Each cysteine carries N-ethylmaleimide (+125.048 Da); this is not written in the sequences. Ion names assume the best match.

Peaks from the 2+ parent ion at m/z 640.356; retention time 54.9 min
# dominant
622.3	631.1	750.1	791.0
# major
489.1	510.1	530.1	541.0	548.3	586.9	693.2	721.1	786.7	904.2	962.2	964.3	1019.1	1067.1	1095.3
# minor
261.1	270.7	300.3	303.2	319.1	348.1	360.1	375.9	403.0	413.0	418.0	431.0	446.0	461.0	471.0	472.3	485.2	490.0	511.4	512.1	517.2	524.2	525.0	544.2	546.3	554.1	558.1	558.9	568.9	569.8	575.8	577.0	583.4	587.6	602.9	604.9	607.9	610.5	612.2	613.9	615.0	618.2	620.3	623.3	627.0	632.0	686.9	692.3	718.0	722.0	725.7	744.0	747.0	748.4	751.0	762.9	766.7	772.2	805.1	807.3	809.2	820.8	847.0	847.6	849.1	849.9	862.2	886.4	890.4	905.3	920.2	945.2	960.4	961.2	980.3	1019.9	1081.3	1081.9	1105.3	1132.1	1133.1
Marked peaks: 631.1 = parent-H2O^2 | 750.1 = y7 | 541.0 = y10^2 | 530.1 = y5 or b5 | 693.2 = b6 | 1081.3 = y10 | 849.1 = y8 | 807.3 = b8 | 261.1 = y2 | 360.1 = y3 | 849.9 = y8 isotope | 403.0 = a4 | 512.1 = b5-H2O or y5-H2O | 751.0 = y7 isotope | 431.0 = b4 | 980.3 = y9 | 413.0 = b4-H2O
Sequences that fit:
#1 VVTMVYGGLVNK: 0.99
Share of listed intensity explained: 24%
Bonds covered: 8 of 11
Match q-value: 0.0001
Residues whose order the peaks leave open: N11-K12

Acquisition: The sample was digested using trypsin. Measured on Orbitrap Fusion Lumos (CID). Fragment m/z values are accurate only to about 0.5.